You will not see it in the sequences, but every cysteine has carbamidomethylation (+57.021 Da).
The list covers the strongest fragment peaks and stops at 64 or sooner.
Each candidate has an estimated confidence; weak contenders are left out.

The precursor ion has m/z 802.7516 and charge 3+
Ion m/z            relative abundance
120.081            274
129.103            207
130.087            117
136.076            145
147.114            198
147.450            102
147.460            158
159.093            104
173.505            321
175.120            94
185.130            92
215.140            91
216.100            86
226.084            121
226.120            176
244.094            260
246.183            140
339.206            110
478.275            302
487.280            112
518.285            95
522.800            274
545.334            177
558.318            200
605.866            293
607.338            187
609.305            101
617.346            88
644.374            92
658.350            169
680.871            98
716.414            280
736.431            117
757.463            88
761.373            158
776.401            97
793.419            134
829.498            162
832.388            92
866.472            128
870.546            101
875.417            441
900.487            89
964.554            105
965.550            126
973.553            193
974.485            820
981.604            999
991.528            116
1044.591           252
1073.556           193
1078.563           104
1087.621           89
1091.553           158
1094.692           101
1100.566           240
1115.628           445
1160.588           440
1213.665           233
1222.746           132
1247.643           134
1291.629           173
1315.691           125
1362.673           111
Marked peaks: {"129.103": "y1-H2O", "130.087": "y1-NH3", "136.076": "imm. Y", "147.114": "y1", "175.120": "b3-H2O++", "216.100": "internal SGA", "226.084": "internal NE-H2O", "244.094": "internal NE", "478.275": "b9-H2O++", "487.280": "b9++", "518.285": "y4", "522.800": "b10++", "558.318": "b11++", "617.346": "b5", "658.350": "b13-H2O++", "716.414": "b6", "761.373": "y6", "829.498": "b7", "875.417": "y7", "973.553": "b9", "974.485": "y8", "1044.591": "b10", "1073.556": "y9", "1115.628": "b11", "1160.588": "y10", "1291.629": "y11", "1315.691": "b13-H2O", "1362.673": "y12"}
Top hit: IRPSYVLSGAAMSVVNNEEELK
Reliability: near certain
Runners-up: n/a
Mods: none
Monoisotopic mass: 2405.2261 Da
Intensity explained: 51%
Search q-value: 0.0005
From protein: Carbamoyl phosphate synthase arginine-specific large chain (CPA2, P03965)
Observed mass: 2405.233 Da
Residues the ladder does not order: I1-Y5, S8-G9, N17-E18, E19-L21

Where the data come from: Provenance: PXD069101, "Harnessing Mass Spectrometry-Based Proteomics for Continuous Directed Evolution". The sample originates from Saccharomyces cerevisiae. Experimental condition: method: nano C18 LC, Orbitrap Fusion DDA, label-free. Peptides were produced with trypsin as the protease. Precursor fragmentation: HCD.